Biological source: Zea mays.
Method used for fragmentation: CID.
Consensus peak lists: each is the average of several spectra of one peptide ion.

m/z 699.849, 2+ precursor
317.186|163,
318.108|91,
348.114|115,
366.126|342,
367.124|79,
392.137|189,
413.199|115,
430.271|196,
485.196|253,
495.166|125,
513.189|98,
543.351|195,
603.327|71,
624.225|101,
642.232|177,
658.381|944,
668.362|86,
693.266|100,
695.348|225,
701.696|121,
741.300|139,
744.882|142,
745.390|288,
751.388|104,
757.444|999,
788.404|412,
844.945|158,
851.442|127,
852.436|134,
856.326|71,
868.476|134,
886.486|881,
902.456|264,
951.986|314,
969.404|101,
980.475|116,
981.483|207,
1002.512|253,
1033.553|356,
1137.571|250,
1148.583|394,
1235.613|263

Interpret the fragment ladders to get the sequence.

In neutral form, the 2+ precursor at m/z 699.849 has a mass of 1397.683 Da.

In the y series, reading runs from the C-terminus and begins at water plus a proton (19.018):
y(n) 317.186: +298.168 = an unread stretch
y(n) 430.271: +113.085 = L/I
y(n) 543.351: +113.080 = L/I
y(n) 658.381: +115.030 = D
y(n) 757.444: +99.063 = V
y(n) 886.486: +129.042 = E
y(n) 1033.553: +147.067 = F
y(n) 1148.583: +115.030 = D
y(n) 1235.613: +87.030 = S
Taking the last y ion from MH+ leaves 163.08 = Y

Reading the b ions from the N-terminus, with a proton (1.007) as the start:
b(n) 366.126: +365.119 = an unread stretch
b(n) 513.189: +147.063 = F
b(n) 642.232: +129.043 = E
b(n) 741.300: +99.068 = V
b(n) 856.326: +115.026 = D
b(n) 969.404: +113.078 = L/I

Putting the steps together: YSDFEVDLL<gap 298.168>. This is not a full sequence. Leu and Ile weigh the same, so both are written L.

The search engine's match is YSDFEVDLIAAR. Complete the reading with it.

The gap of 298.168 is AAR, calculated 298.175.
Total: 1397.683 Da calculated, 1397.683 Da from the precursor.

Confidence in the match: 99%
Peak labels: {"317.186": "y3", "348.114": "b3-H2O", "366.126": "b3", "367.124": "b3 M+1", "392.137": "internal DFE", "430.271": "y4", "485.196": "a4", "513.189": "b4", "543.351": "y5", "624.225": "b5-H2O", "642.232": "b5", "658.381": "y6", "741.300": "b6", "757.444": "y7", "856.326": "b7", "868.476": "y8-H2O", "886.486": "y8", "969.404": "b8", "1033.553": "y9", "1148.583": "y10", "1235.613": "y11"}